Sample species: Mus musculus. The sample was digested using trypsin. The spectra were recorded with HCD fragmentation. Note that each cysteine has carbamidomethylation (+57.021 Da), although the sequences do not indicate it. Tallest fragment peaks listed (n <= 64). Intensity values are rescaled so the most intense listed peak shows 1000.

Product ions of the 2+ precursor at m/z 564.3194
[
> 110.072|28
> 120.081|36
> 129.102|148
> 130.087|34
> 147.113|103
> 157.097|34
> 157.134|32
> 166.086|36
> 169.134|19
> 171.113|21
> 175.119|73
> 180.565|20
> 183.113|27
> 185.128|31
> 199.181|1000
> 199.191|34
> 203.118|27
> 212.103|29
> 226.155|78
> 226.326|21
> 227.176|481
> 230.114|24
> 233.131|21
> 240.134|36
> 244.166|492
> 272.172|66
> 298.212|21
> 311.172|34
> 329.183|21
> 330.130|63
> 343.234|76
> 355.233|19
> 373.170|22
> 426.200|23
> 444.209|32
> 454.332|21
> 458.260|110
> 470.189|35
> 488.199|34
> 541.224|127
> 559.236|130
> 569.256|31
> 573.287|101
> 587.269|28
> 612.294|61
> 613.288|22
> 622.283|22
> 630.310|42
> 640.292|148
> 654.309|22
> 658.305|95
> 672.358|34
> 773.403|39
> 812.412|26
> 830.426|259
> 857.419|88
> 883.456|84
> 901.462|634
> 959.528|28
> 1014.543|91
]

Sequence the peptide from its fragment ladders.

Charge 2+ and m/z 564.3194 put the neutral mass of the precursor at 1126.624 Da.

y series, reading in from the C-terminus, initial value water plus a proton (19.018):
y1 147.113: +128.095 = K
y2 244.166: +97.053 = P
y3 343.234: +99.068 = V
y4 458.260: +115.026 = D
y5 573.287: +115.027 = D
y6 672.358: +99.071 = V
y7 773.403: +101.045 = T
y8 830.426: +57.023 = G
y9 901.462: +71.036 = A
y10 1014.543: +113.081 = L/I
End of the y ladder to MH+: 113.09 = L/I

b series (read from the N-terminus; start 1.007, a proton):
b2 227.176: +226.169 = a mass that would fit L/I + L/I
b3 298.212: +71.036 = A
b4 355.233: +57.021 = G

The match is the peptide ILAGTVDDVPK. Its calculated mass is 1126.623 Da. Note that the steps do not separate L from I.

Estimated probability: 0.99
Assignments:
199.18 a2
901.46 y9
244.17 y2
227.18 b2
830.43 y8
129.10 y1-H2O
458.26 y4
147.11 y1
573.29 y5
1014.54 y10
883.46 y9-H2O
226.16 y2-H2O
343.23 y3
330.13 int(VDD)
773.40 y7
672.36 y6
130.09 y1-NH3
157.13 int(LA-CO)
185.13 int(LA)
212.10 int(AGT-H2O)
812.41 y8-H2O
230.11 int(AGT)
373.17 int(GTVD)
329.18 int(AGTV)
298.21 b3
355.23 b4